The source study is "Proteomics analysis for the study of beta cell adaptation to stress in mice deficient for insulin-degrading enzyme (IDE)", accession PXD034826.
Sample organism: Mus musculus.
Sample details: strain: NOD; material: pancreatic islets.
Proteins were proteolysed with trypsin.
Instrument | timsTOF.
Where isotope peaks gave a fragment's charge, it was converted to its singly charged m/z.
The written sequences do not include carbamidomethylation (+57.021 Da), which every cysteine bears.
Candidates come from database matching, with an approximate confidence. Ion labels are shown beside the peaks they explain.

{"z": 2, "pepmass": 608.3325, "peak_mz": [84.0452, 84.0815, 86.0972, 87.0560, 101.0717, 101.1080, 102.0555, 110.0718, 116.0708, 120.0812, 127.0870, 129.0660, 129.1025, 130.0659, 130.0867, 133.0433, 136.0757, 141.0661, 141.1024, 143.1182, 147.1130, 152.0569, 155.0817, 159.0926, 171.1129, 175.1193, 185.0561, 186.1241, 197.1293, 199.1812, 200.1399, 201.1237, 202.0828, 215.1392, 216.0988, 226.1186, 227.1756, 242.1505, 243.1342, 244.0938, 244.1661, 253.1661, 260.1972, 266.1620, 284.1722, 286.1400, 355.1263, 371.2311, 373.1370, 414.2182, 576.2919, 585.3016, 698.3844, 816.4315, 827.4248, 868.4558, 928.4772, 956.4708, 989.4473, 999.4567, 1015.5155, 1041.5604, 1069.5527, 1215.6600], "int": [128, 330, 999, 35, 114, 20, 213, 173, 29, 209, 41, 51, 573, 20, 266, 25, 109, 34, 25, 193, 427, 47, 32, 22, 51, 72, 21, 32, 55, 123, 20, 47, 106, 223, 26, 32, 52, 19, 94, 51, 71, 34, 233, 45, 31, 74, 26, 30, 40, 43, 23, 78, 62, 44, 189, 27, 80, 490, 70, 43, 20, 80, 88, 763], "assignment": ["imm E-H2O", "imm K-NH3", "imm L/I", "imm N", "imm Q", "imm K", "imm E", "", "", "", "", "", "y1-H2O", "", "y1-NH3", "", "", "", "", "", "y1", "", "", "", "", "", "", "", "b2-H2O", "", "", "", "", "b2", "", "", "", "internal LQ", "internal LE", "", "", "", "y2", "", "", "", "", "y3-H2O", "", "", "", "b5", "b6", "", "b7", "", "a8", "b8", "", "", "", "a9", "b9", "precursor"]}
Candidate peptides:
- TLQQNLEELK (0.98)
Modified residues: none; Formula: C52H90N14O19; Explained intensity: 71%; Bond coverage: 6 of 9; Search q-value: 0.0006; Protein match: Uncharacterized protein (E330034G19Rik, Q3UWX6); Species: Mus musculus; Observed mass: 1214.650 Da; Order taken from the database: T1-L2, Q3-N5